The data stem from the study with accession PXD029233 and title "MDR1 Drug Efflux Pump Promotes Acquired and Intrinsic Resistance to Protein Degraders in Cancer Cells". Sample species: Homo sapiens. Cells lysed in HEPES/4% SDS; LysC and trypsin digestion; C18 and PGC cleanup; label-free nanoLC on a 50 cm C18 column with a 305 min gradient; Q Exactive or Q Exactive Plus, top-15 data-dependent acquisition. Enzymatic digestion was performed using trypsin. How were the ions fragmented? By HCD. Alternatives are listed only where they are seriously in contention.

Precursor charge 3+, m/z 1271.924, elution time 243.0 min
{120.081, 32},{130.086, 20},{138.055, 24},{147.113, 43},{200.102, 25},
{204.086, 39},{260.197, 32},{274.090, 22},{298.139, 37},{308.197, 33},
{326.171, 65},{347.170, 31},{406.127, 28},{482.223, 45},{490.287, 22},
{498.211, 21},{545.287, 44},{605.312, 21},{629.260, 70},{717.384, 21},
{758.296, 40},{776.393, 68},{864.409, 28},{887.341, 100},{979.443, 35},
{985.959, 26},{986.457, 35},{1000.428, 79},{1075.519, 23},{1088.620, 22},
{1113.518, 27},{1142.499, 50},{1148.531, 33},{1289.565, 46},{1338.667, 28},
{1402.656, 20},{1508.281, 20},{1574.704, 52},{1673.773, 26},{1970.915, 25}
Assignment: QGLEAMEEILTSSEPLDPAEVGDLFYDC[Carbamidomethyl]VDTEIK - 90%
PTMs: carbamidomethylation on C28; Calculated mass: 3812.7536 Da; Share of listed intensity explained: 48%; Bonds covered: 13 of 33; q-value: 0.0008; From protein: Secernin-1 (SCRN1, Q12765); Taxon: Homo sapiens; Observed mass: 3812.750 Da; Residues whose order the peaks leave open: Q1-E14, P15-D17, P18-E20, G22-D23, C28-V29, T31-E32
Fragment annotation:
m/z 147.113: y1
m/z 260.197: y2
m/z 490.287: y4
m/z 605.312: y5
m/z 864.409: y7
m/z 979.443: y8
m/z 1142.499: y9
m/z 1289.565: y10
m/z 1402.656: y11
m/z 1574.704: y13
m/z 1673.773: y14
m/z 1970.915: y17
m/z 985.959: y17²⁺
m/z 1148.531: y20²⁺
m/z 130.086: y1-NH3
m/z 482.223: b5-NH3
m/z 298.139: PAE internal
m/z 326.171: PLD internal
m/z 120.081: immonium F
m/z 986.457: y17²⁺ iso1